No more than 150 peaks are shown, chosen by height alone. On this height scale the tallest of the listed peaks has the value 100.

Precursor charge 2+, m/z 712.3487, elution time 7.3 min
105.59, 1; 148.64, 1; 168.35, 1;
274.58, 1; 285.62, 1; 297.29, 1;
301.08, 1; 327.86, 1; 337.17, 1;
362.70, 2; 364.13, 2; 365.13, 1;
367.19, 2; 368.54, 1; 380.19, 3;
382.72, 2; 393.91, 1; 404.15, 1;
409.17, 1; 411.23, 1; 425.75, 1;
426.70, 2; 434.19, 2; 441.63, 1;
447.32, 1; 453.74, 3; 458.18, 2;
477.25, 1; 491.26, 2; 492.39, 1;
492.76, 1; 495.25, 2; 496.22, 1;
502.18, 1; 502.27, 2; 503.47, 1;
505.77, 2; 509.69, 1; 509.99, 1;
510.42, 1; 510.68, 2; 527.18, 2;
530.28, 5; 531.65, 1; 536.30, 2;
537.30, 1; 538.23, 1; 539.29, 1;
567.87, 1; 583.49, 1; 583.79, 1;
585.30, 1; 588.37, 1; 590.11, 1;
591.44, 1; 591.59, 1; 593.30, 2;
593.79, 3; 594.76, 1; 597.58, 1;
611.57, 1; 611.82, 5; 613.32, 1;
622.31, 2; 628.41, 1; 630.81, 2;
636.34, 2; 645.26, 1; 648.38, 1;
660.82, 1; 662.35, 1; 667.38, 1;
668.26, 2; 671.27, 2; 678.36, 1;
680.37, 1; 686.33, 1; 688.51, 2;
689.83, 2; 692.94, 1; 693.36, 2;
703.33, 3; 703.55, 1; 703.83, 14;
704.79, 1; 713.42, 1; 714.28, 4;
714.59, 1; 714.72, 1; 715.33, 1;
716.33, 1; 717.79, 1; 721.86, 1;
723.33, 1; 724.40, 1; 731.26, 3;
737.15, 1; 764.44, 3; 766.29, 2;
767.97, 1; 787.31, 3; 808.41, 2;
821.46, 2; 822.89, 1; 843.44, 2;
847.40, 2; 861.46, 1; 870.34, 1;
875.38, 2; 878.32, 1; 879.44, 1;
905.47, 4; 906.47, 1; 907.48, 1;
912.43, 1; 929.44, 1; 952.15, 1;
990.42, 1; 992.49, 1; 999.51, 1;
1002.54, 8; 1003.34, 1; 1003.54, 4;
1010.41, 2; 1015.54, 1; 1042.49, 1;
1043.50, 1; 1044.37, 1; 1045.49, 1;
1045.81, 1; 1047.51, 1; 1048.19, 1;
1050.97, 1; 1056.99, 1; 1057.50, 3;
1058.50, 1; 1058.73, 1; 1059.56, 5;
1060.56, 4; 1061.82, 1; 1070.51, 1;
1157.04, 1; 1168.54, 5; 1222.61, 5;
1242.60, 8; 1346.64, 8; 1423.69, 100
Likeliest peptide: SNYGPPQGKQKGY - 99%
Mods: none | Chemical formula: C63H94N18O20 | Calculated monoisotopic mass: 1422.6892 Da | Cleavages seen: 10 of 12 | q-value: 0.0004 | Protein: Interleukin enhancer-binding factor 3 (ILF3, Q12906) | Residues: 765-777 | Species: Homo sapiens
Peaks accounted for: 1423.69 [precursor] | 703.83 [precursor-NH3^2] | 1002.54 [y9] | 1242.60 [b12] | 611.82 [y11^2] | 1168.54 [b11-NH3] | 1059.56 [y10] | 1222.61 [y11] | 530.28 [y10^2] | 1060.56 [y10 isotope] | 1003.54 [y9 isotope] | 905.47 [y8] | 703.33 [precursor-H2O^2] | 1057.50 [b10] | 380.19 [internal GPPQ] | 495.25 [y4] | 808.41 [y7] | 367.19 [y3] | 636.34 [internal PPQGKQ] | 593.30 [b11^2] | 929.44 [b9] | 680.37 [y6] | 502.18 [b5-NH3] | 539.29 [internal PQGKQ] | 1042.49 [y10-NH3] | 613.32 [b12-NH3^2] | 667.38 [internal PQGKQK] | 411.23 [internal PQGK] | 404.15 [b4-H2O] | 912.43 [b9-NH3] | 1058.50 [b10 isotope] | 1043.50 [y10-NH3 isotope] | 906.47 [y8 isotope] | 907.48 [y8 2nd isotope] | 477.25 [y4-H2O]

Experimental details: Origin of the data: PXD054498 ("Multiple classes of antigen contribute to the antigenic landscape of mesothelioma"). Organism: Homo sapiens. Proteolytic digestion was not part of the sample preparation. The peptides were measured on Bruker Daltonics timsTOF series.